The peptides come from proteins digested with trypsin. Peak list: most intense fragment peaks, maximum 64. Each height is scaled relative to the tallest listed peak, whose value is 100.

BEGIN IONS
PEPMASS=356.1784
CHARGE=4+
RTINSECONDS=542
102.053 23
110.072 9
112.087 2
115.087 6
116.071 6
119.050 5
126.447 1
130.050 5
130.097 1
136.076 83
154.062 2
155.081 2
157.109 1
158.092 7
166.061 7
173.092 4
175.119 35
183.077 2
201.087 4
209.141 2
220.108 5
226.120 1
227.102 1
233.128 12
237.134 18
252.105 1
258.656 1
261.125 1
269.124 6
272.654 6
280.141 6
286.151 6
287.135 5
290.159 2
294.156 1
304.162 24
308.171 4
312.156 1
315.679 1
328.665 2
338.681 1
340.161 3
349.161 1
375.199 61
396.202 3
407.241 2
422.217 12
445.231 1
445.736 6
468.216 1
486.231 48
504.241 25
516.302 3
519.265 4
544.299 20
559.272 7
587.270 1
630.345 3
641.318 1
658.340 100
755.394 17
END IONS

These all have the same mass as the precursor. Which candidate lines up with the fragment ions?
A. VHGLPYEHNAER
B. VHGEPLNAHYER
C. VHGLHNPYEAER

C. Ion types: b and y; matched: 6 for A, 4 for B and 11 for C.

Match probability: 99%
Matched peaks: imm H at 110.072, imm R-NH3 at 112.087, imm Y at 136.076, y1-H2O at 157.109, y1-NH3 at 158.092, internal EA-CO at 173.092, y1 at 175.119, internal EA-H2O at 183.077, internal EA at 201.087, a2 at 209.141, internal PY-CO at 233.128, b2 at 237.134, internal PY at 261.125, b5++ at 272.654, y2-H2O at 286.151, y2-NH3 at 287.135, b3 at 294.156, y2 at 304.162, internal HGL at 308.171, internal HNP at 349.161, y3 at 375.199, b4 at 407.241, internal GLHN at 422.217, internal HGLH at 445.231, y4-H2O at 486.231, y4 at 504.241, a5 at 516.302, b5 at 544.299, a6 at 630.345, b6-NH3 at 641.318, b6 at 658.340, b7 at 755.394